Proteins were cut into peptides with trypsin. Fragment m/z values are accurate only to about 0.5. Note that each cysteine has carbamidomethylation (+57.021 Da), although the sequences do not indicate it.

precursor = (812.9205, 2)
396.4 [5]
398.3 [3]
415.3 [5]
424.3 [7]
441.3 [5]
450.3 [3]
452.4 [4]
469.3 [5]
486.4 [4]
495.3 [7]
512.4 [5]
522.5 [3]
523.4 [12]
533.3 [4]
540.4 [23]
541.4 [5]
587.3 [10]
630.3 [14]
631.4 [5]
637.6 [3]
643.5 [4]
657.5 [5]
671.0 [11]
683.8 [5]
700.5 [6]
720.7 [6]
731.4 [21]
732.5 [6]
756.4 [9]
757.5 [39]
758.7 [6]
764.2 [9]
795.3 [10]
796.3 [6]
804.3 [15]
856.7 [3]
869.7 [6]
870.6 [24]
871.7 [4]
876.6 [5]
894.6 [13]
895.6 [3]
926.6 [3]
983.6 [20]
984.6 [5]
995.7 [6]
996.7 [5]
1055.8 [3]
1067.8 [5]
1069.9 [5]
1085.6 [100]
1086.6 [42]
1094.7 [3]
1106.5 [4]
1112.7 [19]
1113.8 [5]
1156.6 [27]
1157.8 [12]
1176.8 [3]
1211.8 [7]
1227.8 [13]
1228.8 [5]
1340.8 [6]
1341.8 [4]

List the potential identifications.
GQVLAAPGSITPHTEF [99%]

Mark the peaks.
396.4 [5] y(3)
398.3 [3] b(4)
415.3 [5] unknown
424.3 [7] unknown
441.3 [5] a(5)
450.3 [3] unknown
452.4 [4] b(5)-NH3
469.3 [5] b(5)
486.4 [4] unknown
495.3 [7] unknown
512.4 [5] a(6)
522.5 [3] unknown
523.4 [12] b(6)-NH3
533.3 [4] y(4)
540.4 [23] b(6)
541.4 [5] b(6) isotope
587.3 [10] unknown
630.3 [14] y(5)
631.4 [5] y(5) isotope
637.6 [3] b(7)
643.5 [4] unknown
657.5 [5] unknown
671.0 [11] y(13)^2
683.8 [5] unknown
700.5 [6] unknown
720.7 [6] unknown
731.4 [21] y(6)
732.5 [6] y(6) isotope
756.4 [9] unknown
757.5 [39] unknown
758.7 [6] unknown
764.2 [9] unknown
795.3 [10] unknown
796.3 [6] unknown
804.3 [15] precursor-H2O^2
856.7 [3] unknown
869.7 [6] unknown
870.6 [24] unknown
871.7 [4] unknown
876.6 [5] b(10)-H2O
894.6 [13] b(10)
895.6 [3] b(10) isotope
926.6 [3] unknown
983.6 [20] unknown
984.6 [5] unknown
995.7 [6] b(11)
996.7 [5] unknown
1055.8 [3] unknown
1067.8 [5] unknown
1069.9 [5] unknown
1085.6 [100] y(10)
1086.6 [42] y(10) isotope
1094.7 [3] unknown
1106.5 [4] unknown
1112.7 [19] unknown
1113.8 [5] unknown
1156.6 [27] y(11)
1157.8 [12] y(11) isotope
1176.8 [3] unknown
1211.8 [7] b(13)-H2O
1227.8 [13] y(12)
1228.8 [5] y(12) isotope
1340.8 [6] y(13)
1341.8 [4] y(13) isotope

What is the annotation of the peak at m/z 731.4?
m/z 731.4 is identified as y(6), representing the last 6 residues (TPHTEF), charge 1+.